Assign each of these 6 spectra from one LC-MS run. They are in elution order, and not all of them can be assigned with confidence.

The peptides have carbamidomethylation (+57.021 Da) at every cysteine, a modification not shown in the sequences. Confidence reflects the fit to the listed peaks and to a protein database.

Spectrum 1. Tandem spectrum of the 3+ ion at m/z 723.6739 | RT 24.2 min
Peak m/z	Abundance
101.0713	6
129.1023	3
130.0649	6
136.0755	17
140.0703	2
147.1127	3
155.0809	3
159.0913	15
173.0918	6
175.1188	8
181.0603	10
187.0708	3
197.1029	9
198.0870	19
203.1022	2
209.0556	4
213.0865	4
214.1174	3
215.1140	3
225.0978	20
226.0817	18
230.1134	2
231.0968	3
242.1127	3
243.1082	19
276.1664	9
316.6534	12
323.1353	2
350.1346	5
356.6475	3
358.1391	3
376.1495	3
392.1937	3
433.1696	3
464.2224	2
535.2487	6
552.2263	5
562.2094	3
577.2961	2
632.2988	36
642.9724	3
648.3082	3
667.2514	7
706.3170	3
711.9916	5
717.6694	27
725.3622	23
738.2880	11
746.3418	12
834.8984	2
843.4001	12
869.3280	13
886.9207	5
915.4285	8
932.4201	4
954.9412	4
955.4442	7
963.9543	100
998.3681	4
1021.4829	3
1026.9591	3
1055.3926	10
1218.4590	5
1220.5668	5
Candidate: QNPGSPRPGSTGTWNPGSSER, high
Interpreted peaks:
m/z 963.9543: y19++
m/z 632.2988: y6
m/z 717.6694: precursor-H2O+++
m/z 225.0978: b2-H2O
m/z 243.1082: b2
m/z 226.0817: b2-NH3
m/z 159.0913: imm. W
m/z 843.4001: y16++
m/z 316.6534: y6++
m/z 746.3418: y7
m/z 915.4285: y18++
m/z 175.1188: y1
m/z 955.4442: y19-NH3++
m/z 101.0713: a1
m/z 535.2487: y5
m/z 886.9207: y17++
m/z 1220.5668: b13-NH3
m/z 954.9412: y19-H2O++
m/z 932.4201: y8
m/z 242.1127: internal PGS
m/z 155.0809: internal PG
m/z 642.9724: y19+++
m/z 215.1140: a2
m/z 323.1353: b3-NH3

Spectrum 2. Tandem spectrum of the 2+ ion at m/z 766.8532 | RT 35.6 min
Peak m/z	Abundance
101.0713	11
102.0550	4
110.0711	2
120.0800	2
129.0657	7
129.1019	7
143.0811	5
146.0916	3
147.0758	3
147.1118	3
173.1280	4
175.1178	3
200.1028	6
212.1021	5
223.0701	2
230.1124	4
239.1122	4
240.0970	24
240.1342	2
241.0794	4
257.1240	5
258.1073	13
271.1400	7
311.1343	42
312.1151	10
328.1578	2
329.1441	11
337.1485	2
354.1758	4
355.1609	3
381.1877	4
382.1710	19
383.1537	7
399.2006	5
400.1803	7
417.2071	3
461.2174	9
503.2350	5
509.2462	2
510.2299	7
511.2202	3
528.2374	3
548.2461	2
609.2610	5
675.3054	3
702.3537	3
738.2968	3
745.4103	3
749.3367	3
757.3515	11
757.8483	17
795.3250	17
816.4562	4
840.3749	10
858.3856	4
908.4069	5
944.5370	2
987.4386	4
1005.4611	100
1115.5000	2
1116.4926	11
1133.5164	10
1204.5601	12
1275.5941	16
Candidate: QQ[Deamidated]AAQPLGERDGDF, low or Q[Deamidated]QAAQPLGERDGDF, low
These differ only in where the modification sits.
Interpreted peaks for the first candidate:
m/z 1005.4611: y9
m/z 311.1343: b3-H2O
m/z 240.0970: b2-H2O
m/z 382.1710: b4-H2O
m/z 757.8483: precursor-H2O++
m/z 795.3250: y7
m/z 1275.5941: y12
m/z 258.1073: b2
m/z 1204.5601: y11
m/z 329.1441: b3
m/z 1116.4926: y10-NH3
m/z 101.0713: a1
m/z 312.1151: b3-NH3
m/z 1133.5164: y10
m/z 510.2299: b5-H2O
m/z 383.1537: b4-NH3
m/z 271.1400: internal AAQ
m/z 400.1803: b4
m/z 200.1028: internal AQ
m/z 143.0811: internal AA
m/z 503.2350: y9++
m/z 609.2610: y5
m/z 908.4069: y8
m/z 241.0794: b2-NH3
m/z 987.4386: y9-H2O
m/z 230.1124: a2
m/z 102.0550: imm. E
m/z 675.3054: b13-H2O++
m/z 738.2968: y6
m/z 528.2374: b5
m/z 1115.5000: y10-H2O
m/z 120.0800: imm. F

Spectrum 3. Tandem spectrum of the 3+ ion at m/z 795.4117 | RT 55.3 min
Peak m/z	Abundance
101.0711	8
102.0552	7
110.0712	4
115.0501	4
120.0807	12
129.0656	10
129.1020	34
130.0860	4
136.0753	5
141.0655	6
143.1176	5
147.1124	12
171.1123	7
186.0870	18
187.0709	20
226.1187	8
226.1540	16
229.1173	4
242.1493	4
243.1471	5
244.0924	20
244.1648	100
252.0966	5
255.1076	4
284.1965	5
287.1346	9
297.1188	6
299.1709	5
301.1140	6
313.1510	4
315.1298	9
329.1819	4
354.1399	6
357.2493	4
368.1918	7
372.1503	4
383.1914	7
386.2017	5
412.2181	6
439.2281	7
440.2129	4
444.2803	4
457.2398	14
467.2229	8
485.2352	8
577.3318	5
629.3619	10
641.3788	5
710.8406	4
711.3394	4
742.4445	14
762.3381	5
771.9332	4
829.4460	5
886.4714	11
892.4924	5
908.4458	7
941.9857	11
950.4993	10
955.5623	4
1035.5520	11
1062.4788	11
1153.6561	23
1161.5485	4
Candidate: AGGEGLQNDFNKPTNVLNASIPK, very high
Interpreted peaks:
m/z 244.1648: y2
m/z 129.1020: y1-H2O
m/z 1153.6561: y11
m/z 244.0924: internal GGE
m/z 187.0709: internal GE
m/z 186.0870: b3
m/z 226.1540: y2-H2O
m/z 457.2398: a6
m/z 742.4445: y7
m/z 120.0807: imm. F
m/z 147.1124: y1
m/z 886.4714: y16++
m/z 941.9857: y17-NH3++
m/z 1035.5520: y19++
m/z 129.0656: b2
m/z 629.3619: y6
m/z 950.4993: y17++
m/z 315.1298: b4
m/z 287.1346: a4
m/z 485.2352: b6
m/z 101.0711: a2
m/z 467.2229: b6-H2O
m/z 171.1123: internal GL
m/z 102.0552: imm. E
m/z 412.2181: internal PTNV
m/z 301.1140: internal GGEG
m/z 297.1188: b4-H2O
m/z 354.1399: b5-H2O
m/z 577.3318: y11++
m/z 143.1176: internal GL-CO
m/z 386.2017: internal LNAS
m/z 299.1709: internal GLQ
m/z 243.1471: internal NK
m/z 641.3788: y12++
m/z 829.4460: y15++
m/z 357.2493: y3
m/z 372.1503: b5
m/z 444.2803: y4
m/z 130.0860: y1-NH3
m/z 313.1510: internal PTN
m/z 955.5623: y9
m/z 115.0501: internal GG
m/z 242.1493: internal LQ
m/z 771.9332: y14++

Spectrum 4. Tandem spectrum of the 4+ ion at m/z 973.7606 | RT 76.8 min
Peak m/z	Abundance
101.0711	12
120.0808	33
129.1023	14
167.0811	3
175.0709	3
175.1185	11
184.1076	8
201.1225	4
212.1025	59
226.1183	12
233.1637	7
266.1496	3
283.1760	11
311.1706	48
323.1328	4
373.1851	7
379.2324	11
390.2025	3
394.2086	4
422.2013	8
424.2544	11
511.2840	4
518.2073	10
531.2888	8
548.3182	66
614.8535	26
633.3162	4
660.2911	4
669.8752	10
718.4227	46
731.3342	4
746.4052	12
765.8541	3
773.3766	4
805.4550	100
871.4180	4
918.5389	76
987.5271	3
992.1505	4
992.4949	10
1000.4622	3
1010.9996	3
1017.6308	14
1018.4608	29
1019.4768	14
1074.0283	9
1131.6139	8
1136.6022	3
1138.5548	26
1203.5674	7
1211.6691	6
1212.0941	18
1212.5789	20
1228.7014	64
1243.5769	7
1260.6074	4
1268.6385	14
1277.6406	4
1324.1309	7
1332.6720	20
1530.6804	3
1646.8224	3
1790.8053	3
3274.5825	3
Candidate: SSLDDKPQFPGASAEFIDKLEFIQPNVISGIPIYR, high
Interpreted peaks:
m/z 805.4550: y7
m/z 918.5389: y8
m/z 548.3182: y4
m/z 1228.7014: y11
m/z 212.1025: internal PN
m/z 311.1706: internal PNV
m/z 718.4227: y6
m/z 120.0808: imm. F
m/z 1138.5548: b21++
m/z 614.8535: y11++
m/z 1332.6720: b24++
m/z 1212.0941: b22++
m/z 1268.6385: b23++
m/z 101.0711: imm. Q
m/z 226.1183: internal PQ
m/z 424.2544: internal PNVI
m/z 175.1185: y1
m/z 669.8752: y12-H2O++
m/z 518.2073: b5
m/z 1074.0283: b20++
m/z 184.1076: internal PN-CO
m/z 531.2888: y4-NH3
m/z 1203.5674: b22-NH3++
m/z 373.1851: internal PQF
m/z 1211.6691: y11-NH3
m/z 511.2840: internal PNVIS
m/z 871.4180: b8
m/z 201.1225: internal SL
m/z 765.8541: b15++
m/z 266.1496: y4-NH3++
m/z 175.0709: b2
m/z 1000.4622: b9-H2O
m/z 390.2025: internal EFI

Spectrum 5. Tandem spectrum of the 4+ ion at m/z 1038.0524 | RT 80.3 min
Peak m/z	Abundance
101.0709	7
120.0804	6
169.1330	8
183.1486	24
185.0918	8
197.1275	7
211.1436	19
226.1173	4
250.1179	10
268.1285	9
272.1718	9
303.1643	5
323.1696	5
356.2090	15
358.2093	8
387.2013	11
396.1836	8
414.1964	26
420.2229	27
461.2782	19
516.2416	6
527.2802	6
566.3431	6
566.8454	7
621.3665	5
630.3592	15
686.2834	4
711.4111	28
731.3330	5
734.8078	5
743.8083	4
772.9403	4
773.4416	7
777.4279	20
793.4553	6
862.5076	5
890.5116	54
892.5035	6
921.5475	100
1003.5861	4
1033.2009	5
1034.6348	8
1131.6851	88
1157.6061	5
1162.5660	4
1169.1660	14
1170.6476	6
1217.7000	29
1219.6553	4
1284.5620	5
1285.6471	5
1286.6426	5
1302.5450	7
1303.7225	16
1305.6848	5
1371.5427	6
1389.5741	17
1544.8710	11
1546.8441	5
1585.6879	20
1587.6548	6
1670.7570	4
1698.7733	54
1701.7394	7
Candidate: FNGITNTSMSHESPVLPPPQPLFLPSTQPLPLPQTLPR, low
Interpreted peaks:
m/z 921.5475: y8
m/z 1131.6851: y10
m/z 1698.7733: b16-NH3
m/z 1217.7000: y22++
m/z 711.4111: y6
m/z 420.2229: internal PPPQ
m/z 414.1964: internal PSTQ
m/z 183.1486: internal LP-CO
m/z 1585.6879: b15-NH3
m/z 461.2782: y8++
m/z 211.1436: internal LP
m/z 1389.5741: b13-NH3
m/z 356.2090: y6++
m/z 630.3592: internal PPPQPL
m/z 1169.1660: y21++
m/z 1544.8710: y14
m/z 272.1718: y2
m/z 169.1330: internal PV-CO
m/z 185.0918: internal SP
m/z 358.2093: internal PLF
m/z 1034.6348: y9
m/z 773.4416: y14++ isotope
m/z 1302.5450: b12-NH3
m/z 566.8454: y10++ isotope
m/z 197.1275: internal PV
m/z 101.0709: imm. Q
m/z 120.0804: imm. F
m/z 566.3431: y10++
m/z 516.2416: b5-NH3
m/z 731.3330: b7-NH3
m/z 323.1696: internal PPQ
m/z 621.3665: y11-H2O++
m/z 226.1173: internal PQ
m/z 743.8083: b14-NH3++
m/z 772.9403: y14++

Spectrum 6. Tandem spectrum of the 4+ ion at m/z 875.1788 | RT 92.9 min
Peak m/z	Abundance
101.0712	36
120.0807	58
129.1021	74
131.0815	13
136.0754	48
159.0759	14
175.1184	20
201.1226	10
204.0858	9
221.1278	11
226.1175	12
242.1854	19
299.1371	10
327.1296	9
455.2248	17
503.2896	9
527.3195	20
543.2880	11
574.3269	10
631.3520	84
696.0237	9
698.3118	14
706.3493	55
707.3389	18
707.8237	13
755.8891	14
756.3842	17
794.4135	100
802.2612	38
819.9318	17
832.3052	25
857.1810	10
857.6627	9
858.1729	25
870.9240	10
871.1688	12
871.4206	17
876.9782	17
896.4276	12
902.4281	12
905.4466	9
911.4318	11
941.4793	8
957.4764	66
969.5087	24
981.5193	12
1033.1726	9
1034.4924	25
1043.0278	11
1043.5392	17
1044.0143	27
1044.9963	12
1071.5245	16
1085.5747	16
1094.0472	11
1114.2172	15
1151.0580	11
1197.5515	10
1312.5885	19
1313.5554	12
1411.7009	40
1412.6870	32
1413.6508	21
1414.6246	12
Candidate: ASQN[Deamidated]SFRIEYDTFGELKVPNDKYYGAQTVR, moderate or ASQ[Deamidated]NSFRIEYDTFGELKVPNDKYYGAQTVR, very low
These differ only in where the modification sits.
Interpreted peaks for the first candidate:
m/z 794.4135: y7
m/z 631.3520: y6
m/z 957.4764: y8
m/z 120.0807: imm. F
m/z 706.3493: y12++
m/z 136.0754: imm. Y
m/z 1411.7009: y12
m/z 101.0712: imm. Q
m/z 1044.0143: b18++
m/z 1034.4924: b9
m/z 969.5087: y17++
m/z 1413.6508: b12
m/z 175.1184: y1
m/z 242.1854: internal LK
m/z 1312.5885: b11
m/z 455.2248: internal KYY
m/z 819.9318: y14++
m/z 871.4206: precursor-NH3++++ 2nd isotope
m/z 756.3842: y13++ isotope
m/z 1085.5747: y9
m/z 698.3118: b12-H2O++
m/z 755.8891: y13++
m/z 159.0759: b2
m/z 131.0815: a2
m/z 871.1688: precursor-NH3++++ isotope
m/z 543.2880: y9++
m/z 1043.0278: y18++
m/z 1151.0580: y20++
m/z 870.9240: precursor-NH3++++
m/z 201.1226: internal TV
m/z 574.3269: y5
m/z 1197.5515: b10
m/z 905.4466: b8
m/z 327.1296: internal PND
m/z 503.2896: y4

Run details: The sample was sourced from Homo sapiens. The technique used to fragment the peptides was HCD.